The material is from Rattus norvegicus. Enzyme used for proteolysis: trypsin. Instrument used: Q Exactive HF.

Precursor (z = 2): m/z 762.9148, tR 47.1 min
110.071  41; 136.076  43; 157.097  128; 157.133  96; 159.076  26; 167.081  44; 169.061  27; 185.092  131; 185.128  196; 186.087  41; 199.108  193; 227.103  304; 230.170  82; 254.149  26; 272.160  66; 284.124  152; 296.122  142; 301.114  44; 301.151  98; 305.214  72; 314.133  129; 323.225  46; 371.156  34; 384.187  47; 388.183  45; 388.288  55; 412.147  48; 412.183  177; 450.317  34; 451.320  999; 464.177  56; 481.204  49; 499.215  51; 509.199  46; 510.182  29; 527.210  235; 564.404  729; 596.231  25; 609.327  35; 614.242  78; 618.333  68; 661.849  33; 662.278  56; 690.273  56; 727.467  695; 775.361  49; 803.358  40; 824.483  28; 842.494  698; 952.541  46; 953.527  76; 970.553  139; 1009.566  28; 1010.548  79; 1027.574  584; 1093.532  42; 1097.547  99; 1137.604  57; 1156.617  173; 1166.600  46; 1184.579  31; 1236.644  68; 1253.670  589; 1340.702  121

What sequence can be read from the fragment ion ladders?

The neutral mass calculated from the precursor m/z 762.9148 and charge 2+ is 1523.815 Da.

y series | from C-terminus | start H2O + H+ (19.018):
y1 451.320: +432.302 = K(+304.21)
y2 564.404: +113.084 = L/I
y3 727.467: +163.063 = Y
y4 842.494: +115.027 = D
y5 970.553: +128.059 = Q
y6 1027.574: +57.021 = G
y7 1156.617: +129.043 = E
y8 1253.670: +97.053 = P
y9 1340.702: +87.032 = S
Intact peptide (MH+) less the final y ion: 184.12 = a gap (could be A + L/I, in either order)

b-ion ladder, read starting at the N-terminus, from a single proton (1.007):
b2 185.128: +184.121 = a gap (could be A + L/I, in either order)
b3 272.160: +87.032 = S

Reading, N- to C-terminus: [184.121 Da]SPEGQDYLK[TMTpro] (unresolved stretches are given as masses). Leu and Ile weigh the same, so both are written L.

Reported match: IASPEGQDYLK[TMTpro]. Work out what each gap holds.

IA accounts for the 184.121 gap (calc. 184.121).
The whole peptide comes to 1523.816 Da, against 1523.815 measured.

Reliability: near certain
Labelled peaks: y1 451.320; y2 564.404; y3 727.467; y4 842.494; y5 970.553; y6 1027.574; y7 1156.617; y8 1253.670; y9 1340.702; b2 185.128; b3 272.160; y4-H2O 824.483; y5-H2O 952.541; y5-NH3 953.527; y6-H2O 1009.566; y6-NH3 1010.548; y8-NH3 1236.644; y8-H2O 2+ 618.333; y9-H2O 2+ 661.849; b3-H2O 254.149; a2 157.133; internal SP-CO 157.097; internal AS 159.076; internal SP-H2O 167.081; internal SP 185.092; internal GQ 186.087; internal PE-CO 199.108; internal PE 227.103; internal PEG 284.124; internal SPE-H2O 296.122; internal GQD 301.114; internal SPE 314.133; internal SPEG 371.156; internal PEGQ 412.183; internal GQDY 464.177; internal PEGQD 527.210; internal PEGQDY 690.273; immonium Y 136.076; tag ion 305.214